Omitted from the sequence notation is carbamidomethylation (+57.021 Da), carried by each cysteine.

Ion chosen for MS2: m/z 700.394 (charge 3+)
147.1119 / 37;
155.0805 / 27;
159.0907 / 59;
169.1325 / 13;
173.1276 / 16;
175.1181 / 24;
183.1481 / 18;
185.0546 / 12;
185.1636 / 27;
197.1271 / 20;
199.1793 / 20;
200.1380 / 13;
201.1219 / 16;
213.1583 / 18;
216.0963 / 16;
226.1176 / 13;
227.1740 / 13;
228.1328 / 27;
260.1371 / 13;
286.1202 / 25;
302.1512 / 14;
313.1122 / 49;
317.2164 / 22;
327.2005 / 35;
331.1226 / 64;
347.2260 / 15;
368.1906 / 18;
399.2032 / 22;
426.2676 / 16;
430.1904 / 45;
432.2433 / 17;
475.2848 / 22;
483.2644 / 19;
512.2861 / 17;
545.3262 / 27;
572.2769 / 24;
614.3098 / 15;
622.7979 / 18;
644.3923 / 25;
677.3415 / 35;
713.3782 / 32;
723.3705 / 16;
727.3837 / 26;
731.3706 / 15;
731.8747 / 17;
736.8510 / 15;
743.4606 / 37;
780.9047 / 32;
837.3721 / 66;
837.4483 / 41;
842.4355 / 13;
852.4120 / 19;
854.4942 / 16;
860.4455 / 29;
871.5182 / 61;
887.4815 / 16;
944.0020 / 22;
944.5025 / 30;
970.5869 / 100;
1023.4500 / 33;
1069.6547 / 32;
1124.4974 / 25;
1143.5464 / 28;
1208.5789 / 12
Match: LVNVLVQLPLSGDREFSGR - probable, 90%
Elemental formula: C93H155N27O28
Calculated monoisotopic mass: 2098.1535 Da
Cleavages seen: 6 of 18
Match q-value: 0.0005
Source protein: Dual E2 ubiquitin-conjugating enzyme/E3 ubiquitin-protein ligase BIRC6 (BIRC6, A0A671VE82)
Residues: 2986-3004
Neutral mass: 2098.160 Da
Order not fixed by the main ion series: L1-V2, Q7-G18
Fragment ions: y1 175.1181 | a2 185.1636 | b2 213.1583 | b3 327.2005 | b4 426.2676 | y13++ 731.3706 | y13++ isotope 731.8747 | y14++ 780.9047 | y15++ 837.4483 | y17++ 944.0020 | y17++ isotope 944.5025
Apparently also in the isolation window: NKEELVFLTWCSDGASIK, 3+, precursor 699.68. Ions: y1 147.1119 | y3 347.2260 | y5 475.2848 | b5 614.3098 | y7 677.3415 | b6 713.3782 | y8 837.3721 | b7 860.4455 | y9 1023.4500 | y10 1124.4974

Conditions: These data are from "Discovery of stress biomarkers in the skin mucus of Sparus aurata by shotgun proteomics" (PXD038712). Source species: Sparus aurata. Sample details: material: skin mucus; treatment: repeated net-handling. The protein sample was treated with trypsin for digestion. The instrument in this experiment was Q Exactive.